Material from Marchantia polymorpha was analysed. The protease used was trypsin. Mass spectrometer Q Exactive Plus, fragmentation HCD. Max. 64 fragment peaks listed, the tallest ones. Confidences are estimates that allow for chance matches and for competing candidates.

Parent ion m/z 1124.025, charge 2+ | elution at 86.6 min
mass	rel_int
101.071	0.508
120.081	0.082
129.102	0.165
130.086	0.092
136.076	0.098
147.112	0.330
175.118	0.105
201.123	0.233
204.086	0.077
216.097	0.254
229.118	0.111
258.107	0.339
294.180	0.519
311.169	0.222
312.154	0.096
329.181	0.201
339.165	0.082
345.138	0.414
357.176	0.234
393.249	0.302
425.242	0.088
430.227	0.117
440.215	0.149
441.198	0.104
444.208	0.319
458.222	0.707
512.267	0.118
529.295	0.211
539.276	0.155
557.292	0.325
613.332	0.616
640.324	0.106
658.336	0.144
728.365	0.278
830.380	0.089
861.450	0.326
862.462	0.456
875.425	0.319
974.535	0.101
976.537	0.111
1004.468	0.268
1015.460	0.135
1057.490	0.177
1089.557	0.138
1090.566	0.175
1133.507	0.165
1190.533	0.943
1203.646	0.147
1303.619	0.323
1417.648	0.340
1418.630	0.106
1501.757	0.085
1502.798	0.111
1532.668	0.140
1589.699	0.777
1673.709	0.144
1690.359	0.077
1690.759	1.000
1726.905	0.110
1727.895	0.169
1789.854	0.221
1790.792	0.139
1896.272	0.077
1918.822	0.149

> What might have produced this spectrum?
1. LSQEVTGDNLGEEFN(+0.98)GYVFK (prob. 99%)

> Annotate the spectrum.
mz,ion
101.071,Imm-Q
120.081,Imm-F
129.102,y1-H2O+
130.086,y1-NH3+
136.076,Imm-Y
147.112,y1+
201.123,b2+
216.097,int. SQ
229.118,int. EV
258.107,int. QE
294.180,y2+
311.169,b3-H2O+
312.154,b3-NH3+
329.181,b3+
339.165,int. QEV-H2O
345.138,int. SQE
357.176,int. QEV
393.249,y3+
430.227,a4+
440.215,b4-H2O+
441.198,b4-NH3+
444.208,int. SQEV
458.222,b4+
529.295,a5+
539.276,b5-H2O+
557.292,b5+
613.332,y5+
640.324,b6-H2O+
658.336,b6+
728.365,y6+
830.380,b8+
875.425,y7+
1004.468,y8+
1015.460,y18-NH3++
1133.507,y9+
1190.533,y10+
1303.619,y11+
1417.648,y12+
1532.668,y13+
1589.699,y14+
1673.709,b16-H2O+
1690.759,y15+

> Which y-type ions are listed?
y1, y2, y3, y5, y6, y7, y8, y9, y10, y11, y12, y13, y14 and y15.

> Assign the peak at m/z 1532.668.
The ion y13+ gives the peak at m/z 1532.668; it corresponds to the last 13 residues (DNLGEEFNGYVFK), charge 1+.